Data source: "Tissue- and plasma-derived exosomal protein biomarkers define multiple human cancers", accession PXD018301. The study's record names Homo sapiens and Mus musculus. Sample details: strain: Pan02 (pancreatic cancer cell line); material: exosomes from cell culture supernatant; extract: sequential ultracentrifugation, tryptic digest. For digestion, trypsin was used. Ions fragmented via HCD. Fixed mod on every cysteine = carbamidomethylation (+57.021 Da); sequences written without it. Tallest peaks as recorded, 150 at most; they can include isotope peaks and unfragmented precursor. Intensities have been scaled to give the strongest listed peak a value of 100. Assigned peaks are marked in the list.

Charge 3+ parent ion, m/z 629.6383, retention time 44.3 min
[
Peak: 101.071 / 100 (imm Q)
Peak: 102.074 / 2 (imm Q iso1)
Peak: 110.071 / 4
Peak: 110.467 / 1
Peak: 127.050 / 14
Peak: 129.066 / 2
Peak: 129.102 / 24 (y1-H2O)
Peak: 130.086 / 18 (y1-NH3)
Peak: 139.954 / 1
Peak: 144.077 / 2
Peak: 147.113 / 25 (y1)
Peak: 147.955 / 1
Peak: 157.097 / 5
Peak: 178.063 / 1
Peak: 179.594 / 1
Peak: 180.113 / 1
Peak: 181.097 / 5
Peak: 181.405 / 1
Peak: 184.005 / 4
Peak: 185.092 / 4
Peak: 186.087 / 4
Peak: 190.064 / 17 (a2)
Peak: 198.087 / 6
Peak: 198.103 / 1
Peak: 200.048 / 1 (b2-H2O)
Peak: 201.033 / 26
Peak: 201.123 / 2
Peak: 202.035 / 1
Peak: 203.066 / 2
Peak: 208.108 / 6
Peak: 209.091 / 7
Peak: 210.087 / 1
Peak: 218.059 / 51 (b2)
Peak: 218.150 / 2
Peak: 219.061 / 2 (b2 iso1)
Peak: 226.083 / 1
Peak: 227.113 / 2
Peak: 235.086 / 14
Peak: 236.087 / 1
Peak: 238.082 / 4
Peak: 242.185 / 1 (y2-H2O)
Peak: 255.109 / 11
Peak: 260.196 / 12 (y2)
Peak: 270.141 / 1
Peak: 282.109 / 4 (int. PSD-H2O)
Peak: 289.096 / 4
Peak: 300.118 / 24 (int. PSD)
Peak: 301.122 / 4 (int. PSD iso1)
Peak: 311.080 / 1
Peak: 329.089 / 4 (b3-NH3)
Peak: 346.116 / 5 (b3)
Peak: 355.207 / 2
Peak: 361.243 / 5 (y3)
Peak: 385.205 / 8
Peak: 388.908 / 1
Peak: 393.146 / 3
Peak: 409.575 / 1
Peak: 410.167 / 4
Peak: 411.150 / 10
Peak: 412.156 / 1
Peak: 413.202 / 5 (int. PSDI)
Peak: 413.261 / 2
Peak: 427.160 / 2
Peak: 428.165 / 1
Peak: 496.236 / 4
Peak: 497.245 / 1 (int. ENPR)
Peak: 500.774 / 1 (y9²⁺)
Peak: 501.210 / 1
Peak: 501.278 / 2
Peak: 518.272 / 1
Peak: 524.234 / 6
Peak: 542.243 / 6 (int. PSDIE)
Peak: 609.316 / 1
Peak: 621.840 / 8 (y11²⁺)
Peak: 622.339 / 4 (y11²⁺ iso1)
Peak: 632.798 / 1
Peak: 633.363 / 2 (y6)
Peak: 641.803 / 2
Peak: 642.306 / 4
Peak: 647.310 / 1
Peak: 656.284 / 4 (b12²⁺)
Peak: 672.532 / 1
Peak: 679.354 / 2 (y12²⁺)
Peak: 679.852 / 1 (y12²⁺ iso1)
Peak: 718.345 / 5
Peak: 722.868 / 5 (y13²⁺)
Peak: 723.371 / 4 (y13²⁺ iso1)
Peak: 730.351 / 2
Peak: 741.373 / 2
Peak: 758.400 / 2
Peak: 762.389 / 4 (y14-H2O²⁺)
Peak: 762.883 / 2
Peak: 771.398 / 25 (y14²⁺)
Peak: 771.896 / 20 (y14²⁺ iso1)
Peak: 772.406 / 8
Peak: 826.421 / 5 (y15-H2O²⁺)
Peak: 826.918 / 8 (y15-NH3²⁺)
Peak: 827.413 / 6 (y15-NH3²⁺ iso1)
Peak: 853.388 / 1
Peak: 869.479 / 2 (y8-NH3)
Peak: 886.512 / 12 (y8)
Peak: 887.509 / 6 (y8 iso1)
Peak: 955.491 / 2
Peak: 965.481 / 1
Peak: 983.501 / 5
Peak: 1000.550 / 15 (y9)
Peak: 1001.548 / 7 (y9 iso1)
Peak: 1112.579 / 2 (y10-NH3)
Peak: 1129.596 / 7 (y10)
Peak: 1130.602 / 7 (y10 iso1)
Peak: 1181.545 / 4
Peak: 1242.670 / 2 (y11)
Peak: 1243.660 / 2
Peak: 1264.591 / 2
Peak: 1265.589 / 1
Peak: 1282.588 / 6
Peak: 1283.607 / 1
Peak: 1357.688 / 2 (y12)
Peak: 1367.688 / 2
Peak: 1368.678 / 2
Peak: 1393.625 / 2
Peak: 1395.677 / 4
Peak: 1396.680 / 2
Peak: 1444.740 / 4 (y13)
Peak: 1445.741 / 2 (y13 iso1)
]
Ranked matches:
* GCQPSDIENPRGSQTIK, probability 0.99
Chemical formula: C76H127N25O29S
Bonds covered: 13 of 16
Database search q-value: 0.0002
Protein match: Integrin beta-1 (Itgb1, P09055)
Protein positions: 74-90
Order not fixed by the main ion series: G1-C2, P10-R11, S13-Q14